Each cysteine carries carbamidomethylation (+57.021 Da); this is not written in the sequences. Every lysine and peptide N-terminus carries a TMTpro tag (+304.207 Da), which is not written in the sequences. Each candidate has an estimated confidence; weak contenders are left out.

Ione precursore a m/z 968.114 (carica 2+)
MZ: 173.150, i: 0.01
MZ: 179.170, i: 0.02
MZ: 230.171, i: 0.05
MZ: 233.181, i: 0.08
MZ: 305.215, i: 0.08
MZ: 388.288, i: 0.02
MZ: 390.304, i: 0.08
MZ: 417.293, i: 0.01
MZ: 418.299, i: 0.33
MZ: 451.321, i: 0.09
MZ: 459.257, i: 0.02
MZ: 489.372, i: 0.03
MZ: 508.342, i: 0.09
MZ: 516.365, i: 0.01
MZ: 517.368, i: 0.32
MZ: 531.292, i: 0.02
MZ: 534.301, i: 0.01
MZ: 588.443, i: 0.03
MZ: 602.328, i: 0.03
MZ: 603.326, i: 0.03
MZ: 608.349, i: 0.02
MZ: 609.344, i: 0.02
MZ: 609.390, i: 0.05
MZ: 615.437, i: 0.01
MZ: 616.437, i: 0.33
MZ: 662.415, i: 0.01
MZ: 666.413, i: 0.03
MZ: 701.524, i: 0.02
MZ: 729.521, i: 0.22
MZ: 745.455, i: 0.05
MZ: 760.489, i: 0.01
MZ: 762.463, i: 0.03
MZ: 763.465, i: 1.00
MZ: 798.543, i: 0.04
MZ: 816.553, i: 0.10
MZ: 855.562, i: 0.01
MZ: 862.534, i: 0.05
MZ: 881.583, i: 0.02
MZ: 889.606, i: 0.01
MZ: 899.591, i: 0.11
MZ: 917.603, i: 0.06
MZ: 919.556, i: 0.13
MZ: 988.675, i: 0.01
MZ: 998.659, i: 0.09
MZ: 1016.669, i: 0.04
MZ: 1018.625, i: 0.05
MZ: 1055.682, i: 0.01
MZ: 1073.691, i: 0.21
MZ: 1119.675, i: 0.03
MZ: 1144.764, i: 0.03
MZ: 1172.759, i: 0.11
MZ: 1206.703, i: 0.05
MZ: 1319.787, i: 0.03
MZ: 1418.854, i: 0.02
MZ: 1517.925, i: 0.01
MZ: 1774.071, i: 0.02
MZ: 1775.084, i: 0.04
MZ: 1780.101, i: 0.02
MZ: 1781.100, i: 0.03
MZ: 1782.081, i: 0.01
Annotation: y5 = 763.465, b1 = 418.299, b3 = 616.437, b2 = 517.368, b4 = 729.521, b8 = 1073.691, y7 = 919.556, b9 = 1172.759, b6-18 = 899.591, b5 = 816.553, y2 = 508.342, b7-18 = 998.659, y1 = 451.321, a1 = 390.304, cleaved tag = 305.215, b6 = 917.603, y10 = 1206.703, y5-18 = 745.455, y3 = 609.390, y8 = 1018.625, y6 = 862.534, b7 = 1016.669, b5-18 = 798.543, y11 = 1319.787, y4 = 666.413, a2 = 489.372, a3 = 588.443, a9 = 1144.764, y9 = 1119.675, y12 = 1418.854, a4 = 701.524, b8-18 = 1055.682, a7 = 988.675, a6 = 889.606, y13 = 1517.925
Call: LVVLSTVGVPGTGK (0.99)
Formula: C76[13C]14H157N17[15N]4O24; Calculated mass: 1934.2061 Da; Matched intensity: 88%; Source protein: Up-regulator of cell proliferation (URGCP, Q8TCY9); Residues: 692-705; Species: Homo sapiens; Observed mass: 1934.213 Da; Order not fixed by the main ion series: none

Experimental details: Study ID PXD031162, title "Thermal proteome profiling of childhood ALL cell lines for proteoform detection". Taxon: Homo sapiens. Sample details: material: cells; health: childhood B cell precursor acute lymphoblastic leukemia; extract: soluble protein after heat treatment; fraction: 56. The proteins underwent trypsin digestion. Mass spectrometer Q Exactive HF, fragmentation HCD.